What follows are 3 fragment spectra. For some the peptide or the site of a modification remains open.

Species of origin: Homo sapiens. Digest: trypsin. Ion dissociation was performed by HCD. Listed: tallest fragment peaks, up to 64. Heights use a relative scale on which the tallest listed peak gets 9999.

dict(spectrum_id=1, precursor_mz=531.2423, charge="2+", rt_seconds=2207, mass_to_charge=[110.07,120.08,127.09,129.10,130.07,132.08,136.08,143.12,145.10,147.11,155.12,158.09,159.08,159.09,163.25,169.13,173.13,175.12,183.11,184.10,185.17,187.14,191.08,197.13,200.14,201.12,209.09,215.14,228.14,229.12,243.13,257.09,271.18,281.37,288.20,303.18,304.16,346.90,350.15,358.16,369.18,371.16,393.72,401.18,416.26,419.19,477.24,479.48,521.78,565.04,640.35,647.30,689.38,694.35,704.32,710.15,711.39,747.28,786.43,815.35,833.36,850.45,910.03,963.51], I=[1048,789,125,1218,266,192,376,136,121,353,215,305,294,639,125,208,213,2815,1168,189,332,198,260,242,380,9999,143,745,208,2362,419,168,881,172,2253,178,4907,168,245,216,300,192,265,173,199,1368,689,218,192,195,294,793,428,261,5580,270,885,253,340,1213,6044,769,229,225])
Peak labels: 201.12 -> a2, 833.36 -> y7, 704.32 -> y6, 304.16 -> y2, 175.12 -> y1, 229.12 -> b2, 419.19 -> y3, 815.35 -> y7-H2O, 647.30 -> y5, 215.14 -> internal LE-CO, 243.13 -> internal LE, 158.09 -> y1-NH3, 358.16 -> b3, 401.18 -> y3-H2O
Putative peptide: N(deam)LEGDLDER
Probability correct: 99%

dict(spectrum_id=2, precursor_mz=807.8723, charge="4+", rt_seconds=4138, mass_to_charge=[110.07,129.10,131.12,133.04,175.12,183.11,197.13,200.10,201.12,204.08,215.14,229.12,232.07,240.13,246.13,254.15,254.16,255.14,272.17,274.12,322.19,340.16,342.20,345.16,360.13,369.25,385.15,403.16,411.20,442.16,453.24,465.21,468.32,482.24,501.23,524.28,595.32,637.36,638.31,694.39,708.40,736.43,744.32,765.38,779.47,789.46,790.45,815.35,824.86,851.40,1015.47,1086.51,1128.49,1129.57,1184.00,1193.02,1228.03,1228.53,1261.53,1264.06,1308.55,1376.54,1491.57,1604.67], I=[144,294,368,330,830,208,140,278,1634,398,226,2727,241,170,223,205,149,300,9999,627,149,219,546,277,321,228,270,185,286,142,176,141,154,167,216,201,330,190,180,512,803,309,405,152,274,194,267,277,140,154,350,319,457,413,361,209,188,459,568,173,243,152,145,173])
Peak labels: 272.17 -> y2, 229.12 -> b2, 201.12 -> a2, 175.12 -> y1, 274.12 -> internal LC(cam), 342.20 -> b3, 1228.53 -> b24^2, 204.08 -> internal C(cam)A-CO, 1015.47 -> y9, 133.04 -> C(cam) immonium, 360.13 -> internal C(cam)AQ, 1086.51 -> y10, 255.14 -> y2-NH3, 200.10 -> internal AQ, 345.16 -> internal LC(cam)A, 385.15 -> internal ELC(cam)-H2O, 232.07 -> internal C(cam)A, 246.13 -> internal LC(cam)-CO, 501.23 -> internal KEQD, 403.16 -> internal ELC(cam), 1264.06 -> y24^2, 322.19 -> internal LAH, 254.16 -> y2-H2O, 110.07 -> H immonium
Putative peptide: VELC(cam)AQGSADLAHLDDGPYEAGGEKEQDPR picked at isotope +1
Probability correct: 90%

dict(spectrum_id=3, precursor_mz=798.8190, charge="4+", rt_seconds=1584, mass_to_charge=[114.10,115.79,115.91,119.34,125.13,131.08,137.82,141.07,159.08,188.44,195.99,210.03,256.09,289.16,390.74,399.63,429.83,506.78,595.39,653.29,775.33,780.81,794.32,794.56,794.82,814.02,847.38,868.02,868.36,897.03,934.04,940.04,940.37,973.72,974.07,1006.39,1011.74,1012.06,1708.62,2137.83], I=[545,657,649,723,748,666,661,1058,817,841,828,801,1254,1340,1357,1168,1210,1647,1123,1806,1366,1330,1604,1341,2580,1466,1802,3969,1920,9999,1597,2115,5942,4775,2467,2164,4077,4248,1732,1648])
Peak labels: 1011.74 -> y27^3, 1006.39 -> b28^3, 653.29 -> y11^2, 847.38 -> y7, 794.32 -> precursor-NH3^4, 775.33 -> y13^2, 794.56 -> precursor-NH3^4 isotope, 289.16 -> y2, 256.09 -> b3-H2O, 141.07 -> b2-H2O, 159.08 -> b2, 131.08 -> a2
Putative peptide: GTDTESSGEDKDSDSMEDTGHYSINDENR picked at isotope +1
Probability correct: 60%